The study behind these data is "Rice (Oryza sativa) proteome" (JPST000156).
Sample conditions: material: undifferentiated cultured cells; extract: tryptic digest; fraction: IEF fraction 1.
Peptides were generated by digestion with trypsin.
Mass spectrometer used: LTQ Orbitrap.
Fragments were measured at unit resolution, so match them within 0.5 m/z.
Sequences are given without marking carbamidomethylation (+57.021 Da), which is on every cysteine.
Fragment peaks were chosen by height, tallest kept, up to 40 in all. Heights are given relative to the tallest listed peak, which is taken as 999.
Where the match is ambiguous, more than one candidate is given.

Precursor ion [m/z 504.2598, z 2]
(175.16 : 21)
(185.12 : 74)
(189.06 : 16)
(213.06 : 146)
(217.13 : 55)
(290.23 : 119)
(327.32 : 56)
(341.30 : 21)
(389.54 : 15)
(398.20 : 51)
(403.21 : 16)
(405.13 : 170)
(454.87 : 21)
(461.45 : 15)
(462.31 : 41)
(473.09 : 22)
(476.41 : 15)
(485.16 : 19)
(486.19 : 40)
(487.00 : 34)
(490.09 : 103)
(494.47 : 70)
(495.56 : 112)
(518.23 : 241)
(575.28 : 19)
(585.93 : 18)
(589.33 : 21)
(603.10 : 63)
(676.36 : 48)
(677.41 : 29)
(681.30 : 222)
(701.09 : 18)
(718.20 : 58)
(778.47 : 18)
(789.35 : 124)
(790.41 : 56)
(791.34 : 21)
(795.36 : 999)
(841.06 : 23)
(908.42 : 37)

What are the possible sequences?
VLNYLDDR 0.99

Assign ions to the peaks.
175.16 y1, 185.12 a2, 213.06 b2, 290.23 y2, 327.32 b3, 341.30 y5++, 398.20 y6++, 405.13 y3, 454.87 y7++, 462.31 a4, 473.09 b4-NH3, 490.09 b4, 495.56 p-H2O++, 518.23 y4, 681.30 y5, 718.20 b6, 795.36 y6, 908.42 y7

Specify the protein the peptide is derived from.
Probable NADH kinase (Os09g0345700, Q6EQG2), residues 42 to 49; it is shared, with other genes numbering 1.

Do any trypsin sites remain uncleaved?
None.

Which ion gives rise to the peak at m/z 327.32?
Assignment for m/z 327.32: b3, i.e. the first 3 residues (VLN), charge 1+.

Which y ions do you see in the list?
y1, y2, y3, y4, y5, y6 and y7.